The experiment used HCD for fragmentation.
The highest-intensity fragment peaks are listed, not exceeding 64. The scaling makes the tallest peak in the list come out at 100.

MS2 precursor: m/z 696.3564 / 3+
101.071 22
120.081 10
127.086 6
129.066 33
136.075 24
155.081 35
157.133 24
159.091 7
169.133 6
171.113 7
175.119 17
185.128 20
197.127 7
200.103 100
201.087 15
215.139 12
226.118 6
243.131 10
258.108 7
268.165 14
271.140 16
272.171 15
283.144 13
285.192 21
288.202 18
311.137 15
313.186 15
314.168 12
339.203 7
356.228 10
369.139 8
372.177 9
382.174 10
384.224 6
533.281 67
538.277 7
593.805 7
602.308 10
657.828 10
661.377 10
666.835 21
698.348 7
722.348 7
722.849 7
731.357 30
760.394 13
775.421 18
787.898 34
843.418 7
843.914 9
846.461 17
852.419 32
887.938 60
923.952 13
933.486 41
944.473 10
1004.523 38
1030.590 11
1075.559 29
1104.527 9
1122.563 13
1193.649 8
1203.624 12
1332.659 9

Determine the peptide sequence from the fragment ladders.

A neutral mass of 2086.047 Da follows from the precursor at m/z 696.3564 with charge 3+.

y ladder, read from the C-terminal end, beginning with water plus a proton (19.018):
y1 175.119: +156.101 = R
y? 533.281: +358.162 = a stretch of undetermined residues
y? 661.377: +128.096 = K
y? 775.421: +114.044 = N
y? 846.461: +71.040 = A
y? 933.486: +87.025 = S
y? 1004.523: +71.037 = A
y? 1075.559: +71.036 = A
y? 1203.624: +128.065 = Q
y? 1332.659: +129.035 = E
Subtract the last y ion from the whole peptide (MH+): 754.40 = a stretch of undetermined residues

From a start of one proton (1.007), the b ions read from the N-terminal end:
b? 129.066: +128.059 = tentatively Q, or A + G, order unknown
b? 200.103: +71.037 = A
b? 313.186: +113.083 = L/I
b? 384.224: +71.038 = A

Between the cleavages of b 384.224 and y 1332.659, by the precursor mass: 371.18 = a stretch of undetermined residues

That gives {128.059}ALA{371.18}EQAASANK{358.162}R; these steps do not settle the rest. Each L may be isoleucine.

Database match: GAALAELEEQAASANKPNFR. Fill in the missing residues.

128.059 = GA (calculated 128.059)
371.18 = ELE (calculated 371.169)
358.162 = PNF (calculated 358.164)
Total: 2086.044 Da calculated, 2086.047 Da from the precursor.

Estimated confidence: 99%
Assigned peaks: y1 +R at 175.119, y4 +PNF at 533.281, y5 +K at 661.377, y6 +N at 775.421, y7 +A at 846.461, y8 +S at 933.486, y9 +A at 1004.523, y10 +A at 1075.559, y11 +Q at 1203.624, y11²⁺ at 602.308, y12 +E at 1332.659, y12²⁺ at 666.835, y13²⁺ +E at 731.357, y14²⁺ +L at 787.898, y15²⁺ +E at 852.419, y16²⁺ +A at 887.938, y17²⁺ +L at 944.473, b2 +GA at 129.066, b3 +A at 200.103, b4 +L at 313.186, b5 +A at 384.224, y11-NH3²⁺ at 593.805, y12-H2O²⁺ at 657.828, y13-H2O²⁺ at 722.348, y13-NH3²⁺ at 722.849, y15-H2O²⁺ at 843.418, a2 at 101.071, a4 at 285.192, a5 at 356.228, int AL-CO at 157.133, int AL at 185.128, int AE at 201.087, int EQ at 258.108, int QAA at 271.140, int LAE at 314.168, int ELE at 372.177, imm(F) at 120.081, y15-H2O²⁺ isotope at 843.914